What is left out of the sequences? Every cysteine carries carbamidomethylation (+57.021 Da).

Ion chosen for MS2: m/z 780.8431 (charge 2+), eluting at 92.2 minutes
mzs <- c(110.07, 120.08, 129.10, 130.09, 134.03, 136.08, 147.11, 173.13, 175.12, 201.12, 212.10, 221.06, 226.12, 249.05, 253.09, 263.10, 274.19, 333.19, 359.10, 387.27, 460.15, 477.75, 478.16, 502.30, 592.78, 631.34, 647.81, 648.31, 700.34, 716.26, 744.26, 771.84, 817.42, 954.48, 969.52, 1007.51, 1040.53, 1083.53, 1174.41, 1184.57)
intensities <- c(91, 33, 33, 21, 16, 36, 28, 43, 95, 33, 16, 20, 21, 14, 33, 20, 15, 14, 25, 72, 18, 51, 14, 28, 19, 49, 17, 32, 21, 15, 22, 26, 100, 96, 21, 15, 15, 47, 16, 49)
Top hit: CSQ(+0.98)TEHWEDLVR (55%)
Observed mass: 1559.672 Da
Explained peaks:
110.07	imm H
175.12	y1
274.19	y2
359.10	b3-H2O
387.27	y3
460.15	b4-H2O
477.75	y7++
478.16	b4
502.30	y4
592.78	y9++
631.34	y5
648.31	y10-H2O++
744.26	b6
771.84	precursor-H2O++
817.42	y6
954.48	y7
1083.53	y8
1174.41	b9
1184.57	y9

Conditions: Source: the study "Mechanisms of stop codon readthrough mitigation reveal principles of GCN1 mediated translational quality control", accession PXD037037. Species in the dataset: Caenorhabditis elegans and Homo sapiens. The digesting enzyme was trypsin. The spectra come from Q Exactive HF, and fragmentation was by HCD.